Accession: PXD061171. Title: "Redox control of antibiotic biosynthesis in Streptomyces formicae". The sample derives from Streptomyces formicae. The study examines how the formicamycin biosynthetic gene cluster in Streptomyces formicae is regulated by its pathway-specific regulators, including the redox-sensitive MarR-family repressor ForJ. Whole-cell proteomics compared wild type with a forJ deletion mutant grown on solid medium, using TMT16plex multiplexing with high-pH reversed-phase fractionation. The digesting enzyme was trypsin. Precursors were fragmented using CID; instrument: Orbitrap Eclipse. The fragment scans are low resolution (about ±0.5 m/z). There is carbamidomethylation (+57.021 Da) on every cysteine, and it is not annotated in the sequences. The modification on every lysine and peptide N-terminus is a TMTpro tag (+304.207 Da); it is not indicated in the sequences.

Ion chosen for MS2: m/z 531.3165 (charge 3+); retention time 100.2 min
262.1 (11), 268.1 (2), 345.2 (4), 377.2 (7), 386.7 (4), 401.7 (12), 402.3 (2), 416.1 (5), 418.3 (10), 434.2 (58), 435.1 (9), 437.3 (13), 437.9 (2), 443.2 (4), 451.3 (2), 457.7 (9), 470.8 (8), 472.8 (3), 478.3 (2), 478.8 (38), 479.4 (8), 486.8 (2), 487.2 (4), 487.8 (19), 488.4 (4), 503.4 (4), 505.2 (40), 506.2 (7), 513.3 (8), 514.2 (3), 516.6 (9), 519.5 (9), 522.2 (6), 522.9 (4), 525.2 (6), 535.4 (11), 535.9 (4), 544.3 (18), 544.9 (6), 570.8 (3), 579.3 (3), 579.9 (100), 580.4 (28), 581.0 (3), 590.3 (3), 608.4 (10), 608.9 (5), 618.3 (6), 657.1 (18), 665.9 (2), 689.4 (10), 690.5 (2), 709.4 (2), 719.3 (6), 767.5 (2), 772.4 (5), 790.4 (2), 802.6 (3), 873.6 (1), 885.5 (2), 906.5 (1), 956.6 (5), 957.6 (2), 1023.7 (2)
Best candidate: LTAVLATLAGDSR (99%)
PTMs: only the fixed ones
Chemical formula: C63[13C]7H123N17[15N]2O22
Theoretical neutral mass: 1590.9266 Da
Error: +0.7 ppm
Matched intensity: 73%
Bond coverage: 11 of 12
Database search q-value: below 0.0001
Source protein: Cobalamin biosynthesis protein CobD (cobD, A0A291Q5M1)
Residues: 212-224
Matched peaks:
262.1  y2
377.2  y3
416.1  y4-H2O
418.3  b1
434.2  y4
435.1  y4 M+1
437.3  b6(2+)
443.2  y9-H2O(2+)
478.8  b7-H2O(2+)
487.2  y5-H2O
487.8  b7(2+)
505.2  y5
506.2  y5 M+1
519.5  b2
535.4  b8-H2O(2+)
544.3  b8(2+)
579.9  b9(2+)
590.3  b3
608.4  b10(2+)
618.3  y6
657.1  b11-H2O(2+)
689.4  b4
690.5  b4 M+1
719.3  y7
772.4  y8-H2O
790.4  y8
802.6  b5
873.6  b6
956.6  b7-H2O
957.6  b7-H2O M+1